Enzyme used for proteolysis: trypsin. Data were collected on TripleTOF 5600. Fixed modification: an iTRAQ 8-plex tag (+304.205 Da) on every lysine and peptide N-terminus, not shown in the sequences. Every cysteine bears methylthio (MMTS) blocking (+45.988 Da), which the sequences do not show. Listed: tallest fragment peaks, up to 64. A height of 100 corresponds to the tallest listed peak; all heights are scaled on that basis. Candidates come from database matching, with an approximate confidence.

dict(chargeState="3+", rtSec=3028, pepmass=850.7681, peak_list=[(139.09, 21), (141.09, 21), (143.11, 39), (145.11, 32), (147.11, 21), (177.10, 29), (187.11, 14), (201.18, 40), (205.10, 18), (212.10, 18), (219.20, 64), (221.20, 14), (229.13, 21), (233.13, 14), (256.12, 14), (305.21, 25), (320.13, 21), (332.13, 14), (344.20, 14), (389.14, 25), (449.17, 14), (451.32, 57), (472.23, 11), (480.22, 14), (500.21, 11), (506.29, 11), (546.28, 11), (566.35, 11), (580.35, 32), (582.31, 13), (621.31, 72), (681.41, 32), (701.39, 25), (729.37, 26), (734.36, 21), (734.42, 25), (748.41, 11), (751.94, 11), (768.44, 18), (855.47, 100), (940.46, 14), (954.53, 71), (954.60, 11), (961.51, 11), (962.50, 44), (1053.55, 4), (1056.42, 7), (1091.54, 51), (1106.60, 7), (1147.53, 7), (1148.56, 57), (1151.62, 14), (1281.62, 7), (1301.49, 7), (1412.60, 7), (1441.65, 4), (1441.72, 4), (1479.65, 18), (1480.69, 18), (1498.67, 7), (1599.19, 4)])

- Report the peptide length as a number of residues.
  It contains 18 residues.

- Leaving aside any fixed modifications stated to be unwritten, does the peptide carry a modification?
  None to report.

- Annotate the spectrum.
  451.32 → y1+ +K
580.35 → y2+ +E
681.41 → y3+ +T
768.44 → y4+ +S
855.47 → y5+ +S
954.53 → y6+ +V
621.31 → b3+ +SND
962.50 → b6+ +IDL
1091.54 → b7+ +E
1148.56 → b8+ +G
1441.72 → y11-H2O+
1480.69 → b11-NH3+
187.11 → internal-SV
205.10 → internal-GF

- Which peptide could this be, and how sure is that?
  SNDIDLEGFDSVVSSTEK
Assignment confidence: 99%

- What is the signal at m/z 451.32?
  m/z 451.32, ion y1+, the last residue (K), charge 1+.

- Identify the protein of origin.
  SH3 domain-containing kinase-binding protein 1 (SH3KBP1, Q96B97), residues 458 to 475.